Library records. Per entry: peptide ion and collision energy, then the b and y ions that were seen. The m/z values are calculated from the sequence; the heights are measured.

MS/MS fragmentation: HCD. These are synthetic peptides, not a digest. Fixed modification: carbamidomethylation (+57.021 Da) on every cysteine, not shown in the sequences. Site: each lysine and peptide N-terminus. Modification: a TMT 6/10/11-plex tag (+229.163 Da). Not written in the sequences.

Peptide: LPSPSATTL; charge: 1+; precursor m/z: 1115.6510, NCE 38
233.150 50 y2
334.197 20 y3
343.254 999 b1
440.307 130 b2
527.339 250 b3
589.319 200 y6
676.351 20 y7
711.424 100 b5
773.404 80 y8
782.461 80 b6
883.509 40 b7
984.556 10 b8

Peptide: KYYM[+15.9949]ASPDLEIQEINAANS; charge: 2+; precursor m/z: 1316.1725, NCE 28
220.093 10 y2
291.130 10 y3
476.210 30 y5
587.428 50 b1
589.294 20 y6
772.415 30 b9(2+)
836.936 50 b10(2+)
846.395 20 y8
893.479 80 b11(2+)
913.555 20 b3
957.508 80 b12(2+)
1022.029 240 b13(2+)
1078.571 170 b14(2+)
1131.627 20 b5
1135.593 190 b15(2+)
1171.111 260 b16(2+)
1206.630 150 b17(2+)
1218.659 90 b6
1263.651 90 b18(2+)
1315.712 999 b7
1413.686 20 y13
1430.739 30 b8
1543.823 10 b9

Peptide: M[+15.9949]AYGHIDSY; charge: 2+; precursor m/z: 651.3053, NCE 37
182.081 110 y1
269.113 130 y2
377.206 80 b1
384.140 10 y3
403.197 410 b5(2+)
448.243 150 b2
459.739 30 b6(2+)
517.252 220 b7(2+)
560.768 20 b8(2+)
611.306 310 b3
634.283 30 y5
668.328 999 b4
691.305 20 y6
805.386 270 b5
925.405 20 y8

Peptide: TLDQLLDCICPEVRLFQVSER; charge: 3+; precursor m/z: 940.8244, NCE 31
175.119 230 y1
331.218 77 b1
559.329 538 b3
567.325 384 y9(2+)
680.373 77 y11(2+)
687.387 154 b4
800.472 154 b5
896.945 999 y14(2+)
913.556 77 b6
954.459 154 y15(2+)
1011.001 77 y16(2+)
1028.583 538 b7
1067.543 77 y17(2+)
1131.572 615 y18(2+)
1166.106 77 b17(2+)
1188.613 77 b8
1189.086 230 y19(2+)
1245.628 230 y20(2+)
1301.697 77 b9
1323.677 230 b20(2+)

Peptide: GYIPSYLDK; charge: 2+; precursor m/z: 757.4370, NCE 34
287.192 200 b1
376.276 999 y1
450.255 929 b2
491.303 170 y2
563.339 839 b3
604.387 100 y3
660.392 30 b4
747.424 70 b5
767.450 50 y4
854.482 80 y5
910.487 70 b6
951.535 789 y6
1023.571 30 b7
1064.619 50 y7
1138.598 120 b8

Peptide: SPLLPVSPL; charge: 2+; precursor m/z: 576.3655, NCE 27
132.102 50 y1
229.155 999 y2
316.187 300 y3
512.308 140 y5
527.339 60 b3
640.423 579 b4
836.544 330 b6
923.576 659 b7

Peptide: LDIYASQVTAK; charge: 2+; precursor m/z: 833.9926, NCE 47
343.254 160 b1
376.276 180 y1
447.313 80 y2
458.281 999 b2
548.361 70 y3
571.365 210 b3
647.429 30 y4
734.429 110 b4
805.466 70 b5
862.520 10 y6
892.498 30 b6

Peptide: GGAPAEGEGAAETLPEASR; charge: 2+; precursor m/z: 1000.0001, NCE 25
415.250 999 b3
559.283 500 y5
712.383 500 b6
1584.750 500 y16

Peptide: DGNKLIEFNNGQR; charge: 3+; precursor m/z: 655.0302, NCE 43
175.119 999 y1
303.178 100 y2
345.197 659 b1
360.199 230 y3
402.219 150 b2
437.263 909 b4(2+)
474.242 200 y4
493.805 919 b5(2+)
516.262 310 b3
550.347 390 b6(2+)
588.285 140 y5
614.869 729 b7(2+)
688.403 200 b8(2+)
724.415 40 y10(2+)
735.353 460 y6
745.424 130 b9(2+)
809.947 150 y12(2+)
864.396 300 y7
873.519 40 b4
894.986 70 b12(2+)
977.480 230 y8
1090.564 150 y9

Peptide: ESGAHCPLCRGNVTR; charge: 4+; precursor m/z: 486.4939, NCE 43
175.119 470 y1
276.167 50 y2
356.185 160 b5(2+)
359.213 110 b1
375.235 50 y3
431.719 70 y7(2+)
436.200 40 b6(2+)
446.245 70 b2
488.261 150 y8(2+)
503.266 500 b3
536.788 709 y9(2+)
546.299 639 y5
574.303 999 b4
616.803 270 y10(2+)
711.362 80 b5

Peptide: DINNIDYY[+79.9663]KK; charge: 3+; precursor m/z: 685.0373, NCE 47
345.197 999 b1
367.270 30 y2(2+)
376.276 350 y1
458.281 210 b2
570.317 60 y4(2+)
572.324 280 b3
684.372 20 y6(2+)
686.367 280 b4
733.534 30 y2
799.451 70 b5
914.478 150 b6
1077.541 30 b7
1254.654 10 y5

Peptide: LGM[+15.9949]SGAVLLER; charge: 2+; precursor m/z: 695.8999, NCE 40
175.119 999 y1
304.162 80 y2
343.254 330 b1
400.276 180 b2
417.246 70 y3
530.330 80 y4
547.311 20 b3
634.343 10 b4
691.365 50 b5
700.435 50 y6
757.457 340 y7
762.402 140 b6
844.489 210 y8
861.470 80 b7
974.554 40 b8

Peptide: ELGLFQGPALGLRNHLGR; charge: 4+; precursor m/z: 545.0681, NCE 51
175.119 180 y1
232.140 90 y2
345.224 60 y3
359.213 539 b1
461.770 40 y8(2+)
472.297 330 b2
482.283 50 y4
518.312 30 y9(2+)
529.318 999 b3
550.318 30 y15(3+)
553.831 40 y10(2+)
596.326 60 y5
602.357 30 y11(2+)
630.868 50 y12(2+)
642.402 320 b4
789.471 40 b5
848.491 10 b14(2+)